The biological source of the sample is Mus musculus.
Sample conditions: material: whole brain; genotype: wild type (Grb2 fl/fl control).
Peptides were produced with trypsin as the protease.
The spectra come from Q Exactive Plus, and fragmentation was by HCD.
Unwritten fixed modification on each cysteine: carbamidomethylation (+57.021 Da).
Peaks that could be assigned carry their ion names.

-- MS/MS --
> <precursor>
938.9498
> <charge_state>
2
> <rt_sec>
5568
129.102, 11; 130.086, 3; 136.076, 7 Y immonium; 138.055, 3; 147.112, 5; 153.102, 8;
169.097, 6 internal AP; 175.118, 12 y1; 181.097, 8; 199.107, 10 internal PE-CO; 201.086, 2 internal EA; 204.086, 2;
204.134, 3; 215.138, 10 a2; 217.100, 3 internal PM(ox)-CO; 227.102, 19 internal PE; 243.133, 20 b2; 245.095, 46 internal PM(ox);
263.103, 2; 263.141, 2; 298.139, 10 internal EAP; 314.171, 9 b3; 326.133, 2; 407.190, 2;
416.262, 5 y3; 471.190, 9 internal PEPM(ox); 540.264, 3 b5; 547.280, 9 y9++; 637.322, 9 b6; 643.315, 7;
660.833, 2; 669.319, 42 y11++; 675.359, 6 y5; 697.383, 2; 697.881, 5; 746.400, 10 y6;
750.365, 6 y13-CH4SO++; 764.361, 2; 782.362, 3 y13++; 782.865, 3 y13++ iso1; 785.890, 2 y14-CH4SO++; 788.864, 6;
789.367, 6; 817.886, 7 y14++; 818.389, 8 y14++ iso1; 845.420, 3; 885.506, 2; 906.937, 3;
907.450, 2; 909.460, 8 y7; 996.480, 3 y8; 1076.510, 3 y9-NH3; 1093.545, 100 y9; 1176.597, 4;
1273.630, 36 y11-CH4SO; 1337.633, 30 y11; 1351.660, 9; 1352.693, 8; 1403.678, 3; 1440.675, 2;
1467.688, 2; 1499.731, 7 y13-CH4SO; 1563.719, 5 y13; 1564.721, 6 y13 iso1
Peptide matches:
#1 LEAPEPM(ox)PSYAQMLQR [high]
Molecular formula: C81H129N21O26S2; Theoretical neutral mass: 1875.8859 Da; Precursor mass error: -0.5 ppm; Matched intensity: 80%; Cleavages seen: 11 of 15; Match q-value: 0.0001; Protein: Ceramide synthase 1 (Cers1, P27545); Precursor neutral mass: 1875.885 Da; Order taken from the database: L1-E2, P4-E5, Q12-M13, L14-Q15